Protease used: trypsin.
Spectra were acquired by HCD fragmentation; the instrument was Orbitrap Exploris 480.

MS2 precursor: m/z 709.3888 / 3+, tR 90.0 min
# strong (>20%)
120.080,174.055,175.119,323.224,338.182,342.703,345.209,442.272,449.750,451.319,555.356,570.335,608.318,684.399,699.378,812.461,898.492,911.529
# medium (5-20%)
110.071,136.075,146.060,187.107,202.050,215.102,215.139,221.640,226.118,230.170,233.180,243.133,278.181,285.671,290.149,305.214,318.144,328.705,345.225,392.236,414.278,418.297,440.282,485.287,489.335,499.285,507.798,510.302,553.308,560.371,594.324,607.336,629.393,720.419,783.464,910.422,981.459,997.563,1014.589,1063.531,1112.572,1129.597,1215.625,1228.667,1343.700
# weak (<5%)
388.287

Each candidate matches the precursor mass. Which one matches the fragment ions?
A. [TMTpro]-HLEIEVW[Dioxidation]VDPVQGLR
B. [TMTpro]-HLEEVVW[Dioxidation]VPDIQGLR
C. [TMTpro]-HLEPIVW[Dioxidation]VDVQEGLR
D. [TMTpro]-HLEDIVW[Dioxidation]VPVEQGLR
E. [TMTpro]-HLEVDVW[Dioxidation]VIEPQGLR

E, peptide [TMTpro]-HLEVDVW[Dioxidation]VIEPQGLR. b and y ions matched to peaks: 8 for A, 8 for B, 8 for C, 8 for D and 24 for E.

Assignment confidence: 90%
Annotation:
m/z 175.119: y1 +R
m/z 345.225: y3 +GL
m/z 570.335: y5 +PQ
m/z 285.671: y5^2
m/z 699.378: y6 +E
m/z 812.461: y7 +I
m/z 911.529: y8 +V
m/z 1129.597: y9 +W[Dioxidation]
m/z 1228.667: y10 +V
m/z 1343.700: y11 +D
m/z 442.272: b1 +[TMTpro]-H
m/z 221.640: b1^2
m/z 555.356: b2 +L
m/z 278.181: b2^2
m/z 684.399: b3 +E
m/z 342.703: b3^2
m/z 783.464: b4 +V
m/z 392.236: b4^2
m/z 898.492: b5 +D
m/z 449.750: b5^2
m/z 997.563: b6 +V
m/z 499.285: b6^2
m/z 1215.625: b7 +W[Dioxidation]
m/z 608.318: b7^2
m/z 553.308: y5-17
m/z 1112.572: y9-17
m/z 414.278: a1
m/z 187.107: int. VD-28
m/z 215.102: int. VD
m/z 215.139: int. LE-28
m/z 226.118: int. PQ
m/z 243.133: int. LE
m/z 290.149: int. VW[Dioxidation]-28
m/z 318.144: int. VW[Dioxidation]
m/z 110.071: imm H
m/z 305.214: tag ion